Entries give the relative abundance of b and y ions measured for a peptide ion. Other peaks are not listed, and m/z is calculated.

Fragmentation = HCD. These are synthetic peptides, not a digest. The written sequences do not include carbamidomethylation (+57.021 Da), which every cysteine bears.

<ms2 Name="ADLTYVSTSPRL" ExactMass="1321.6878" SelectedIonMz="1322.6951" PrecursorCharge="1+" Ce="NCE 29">
<mz>385.256 472.288 564.266 573.336 660.367 663.335 750.367 922.499 1023.547 1136.631 1191.600</mz>
<rel_int>9 4 4 2 2 4 2 3 5 100 9</rel_int>
<ion>"y3" "y4" "b5" "y5" "y6" "b6" "b7" "y8" "y9" "y10" "b11"</ion>
</ms2>

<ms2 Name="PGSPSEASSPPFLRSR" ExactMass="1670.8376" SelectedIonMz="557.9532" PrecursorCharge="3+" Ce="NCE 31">
<mz>155.081 175.119 242.114 262.151 339.166 436.759 480.275 523.791 555.241 559.309 623.831 667.347 715.873 759.389 775.457 787.900 872.510</mz>
<rel_int>23 2 28 1 1 8 4 13 2 27 18 32 100 33 2 79 3</rel_int>
<ion>"b2" "y1" "b3" "y2" "b4" "y7(2+)" "y8(2+)" "y9(2+)" "b6" "y10(2+)" "y11(2+)" "y12(2+)" "y13(2+)" "y14(2+)" "y6" "y15(2+)" "y7"</ion>
</ms2>

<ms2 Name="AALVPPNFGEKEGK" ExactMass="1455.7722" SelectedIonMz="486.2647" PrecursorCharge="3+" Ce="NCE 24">
<mz>143.081 256.166 355.234 503.254 551.780 601.314 657.856 1005.500</mz>
<rel_int>3 15 4 3 100 13 4 2</rel_int>
<ion>"b2" "b3" "b4" "y9(2+)" "y10(2+)" "y11(2+)" "y12(2+)" "y9"</ion>
</ms2>

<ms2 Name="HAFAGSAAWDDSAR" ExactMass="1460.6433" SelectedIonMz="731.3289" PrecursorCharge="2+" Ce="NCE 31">
<mz>175.119 209.103 333.188 356.172 427.209 448.215 484.230 563.242 571.262 642.299 713.337 749.321 820.358 891.396 978.428 1035.449 1106.486 1129.470 1253.555 1324.592</mz>
<rel_int>26 100 18 25 14 13 3 5 3 3 6 8 9 8 9 35 36 3 76 29</rel_int>
<ion>"y1" "b2" "y3" "b3" "b4" "y4" "b5" "y5" "b6" "b7" "b8" "y6" "y7" "y8" "y9" "y10" "y11" "b11" "y12" "y13"</ion>
</ms2>

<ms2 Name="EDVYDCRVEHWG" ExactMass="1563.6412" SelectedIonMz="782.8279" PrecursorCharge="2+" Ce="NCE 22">
<mz>245.077 262.119 344.145 399.178 472.214 528.220 611.259 622.235 652.272 660.793 718.307 745.312 943.420 1037.436 1058.447 1166.478 1221.511 1303.537</mz>
<rel_int>7 25 8 21 11 7 13 11 100 74 15 83 22 11 13 27 15 47</rel_int>
<ion>"b2" "y2" "b3" "y3" "y7(2+)" "y4" "y9(2+)" "b5" "b10(2+)" "y10(2+)" "y11(2+)" "b11(2+)" "y7" "b8" "y8" "b9" "y9" "b10"</ion>
</ms2>

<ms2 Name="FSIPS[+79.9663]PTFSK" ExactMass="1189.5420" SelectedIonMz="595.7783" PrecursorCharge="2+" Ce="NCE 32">
<mz>147.113 234.145 235.108 381.213 422.186 478.728 579.314 843.365</mz>
<rel_int>37 10 52 9 100 14 46 61</rel_int>
<ion>"y1" "y2" "b2" "y3" "y7(2+)" "y8(2+)" "y5" "y7"</ion>
</ms2>